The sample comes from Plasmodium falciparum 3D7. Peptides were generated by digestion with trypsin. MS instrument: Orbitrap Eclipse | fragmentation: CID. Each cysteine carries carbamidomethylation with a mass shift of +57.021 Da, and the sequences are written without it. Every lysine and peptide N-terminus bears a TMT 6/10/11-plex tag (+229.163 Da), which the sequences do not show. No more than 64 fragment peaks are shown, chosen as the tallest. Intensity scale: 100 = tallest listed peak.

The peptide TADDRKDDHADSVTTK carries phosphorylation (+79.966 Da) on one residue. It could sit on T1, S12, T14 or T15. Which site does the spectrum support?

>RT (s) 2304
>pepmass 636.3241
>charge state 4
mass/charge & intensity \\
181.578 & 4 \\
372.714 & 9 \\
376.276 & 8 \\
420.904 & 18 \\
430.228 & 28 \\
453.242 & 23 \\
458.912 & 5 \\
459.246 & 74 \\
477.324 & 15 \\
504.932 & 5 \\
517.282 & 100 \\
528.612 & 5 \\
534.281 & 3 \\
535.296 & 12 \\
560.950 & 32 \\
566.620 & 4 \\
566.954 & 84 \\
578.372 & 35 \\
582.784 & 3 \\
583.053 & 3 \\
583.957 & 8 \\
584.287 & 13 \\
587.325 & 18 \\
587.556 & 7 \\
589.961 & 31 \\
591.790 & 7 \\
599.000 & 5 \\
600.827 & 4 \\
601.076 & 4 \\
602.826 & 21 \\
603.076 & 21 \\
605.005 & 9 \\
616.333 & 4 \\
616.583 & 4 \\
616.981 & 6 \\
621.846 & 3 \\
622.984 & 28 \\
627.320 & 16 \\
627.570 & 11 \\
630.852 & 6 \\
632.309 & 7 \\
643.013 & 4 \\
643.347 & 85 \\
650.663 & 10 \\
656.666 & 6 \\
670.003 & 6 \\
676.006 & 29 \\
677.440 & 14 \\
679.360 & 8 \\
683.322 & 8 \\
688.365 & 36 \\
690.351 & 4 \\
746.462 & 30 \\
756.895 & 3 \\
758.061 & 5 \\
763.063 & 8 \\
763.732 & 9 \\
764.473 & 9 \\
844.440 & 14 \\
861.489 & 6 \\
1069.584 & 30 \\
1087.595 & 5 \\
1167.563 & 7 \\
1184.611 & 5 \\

The modification sits at S12, so the peptide is TADDRKDDHADS[+79.9663]VTTK. The evidence from y3 at 578.372 and y4 at 677.440 fits S12 and not T14. Take y2 at 477.324, y3 at 578.372 and y4 at 677.440: this evidence fits S12 and not T15. What is seen for b8 3+ at 459.246, b3 at 517.282 and b11 3+ at 566.954 fits S12 and does not fit T1.

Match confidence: 0.99
Peaks accounted for: b3 = 517.282 | b11 3+ = 566.954 | b8 3+ = 459.246 | b8 2+ = 688.365 | y3 = 578.372 | y8-H3PO4 = 1069.584 | y5-H3PO4 = 746.462 | y13 3+ = 676.006 | b7 3+ = 420.904 | y2 = 477.324 | y4 = 677.440 | y5 = 844.440 | y8 2+ = 584.287 | y8-H3PO4 2+ = 535.296 | y1 = 376.276 | b8-H2O 2+ = 679.360 | y8 = 1167.563 | b4 = 632.309 | y6-H3PO4 = 861.489 | b7 2+ = 630.852 | b10 3+ = 528.612 | b9 3+ = 504.932 | y9-H3PO4 = 1184.611 | b9 2+ = 756.895 | b7-H2O 2+ = 621.846